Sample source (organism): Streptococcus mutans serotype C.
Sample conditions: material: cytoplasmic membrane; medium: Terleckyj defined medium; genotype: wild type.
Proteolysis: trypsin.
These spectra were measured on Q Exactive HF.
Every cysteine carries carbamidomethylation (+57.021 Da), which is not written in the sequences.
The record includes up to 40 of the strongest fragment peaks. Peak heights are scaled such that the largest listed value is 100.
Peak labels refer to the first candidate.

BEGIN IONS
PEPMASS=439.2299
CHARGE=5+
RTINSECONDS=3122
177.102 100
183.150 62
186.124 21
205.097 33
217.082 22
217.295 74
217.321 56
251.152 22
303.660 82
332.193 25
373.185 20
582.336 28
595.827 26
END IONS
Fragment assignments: 332.193 y3 | 582.336 y5 | 595.827 y10++ | 205.097 b2 | 373.185 b4 | 177.102 a2 | 186.124 GK internal | 217.082 ES internal | 251.152 LH internal
ID: GFAPIDESGKPFNLHHIGQK
Posterior probability: 90%
Modified residues: none; Theoretical neutral mass: 2191.1174 Da; Precursor mass error: -2.0 ppm; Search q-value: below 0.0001; Measured neutral mass: 2191.113 Da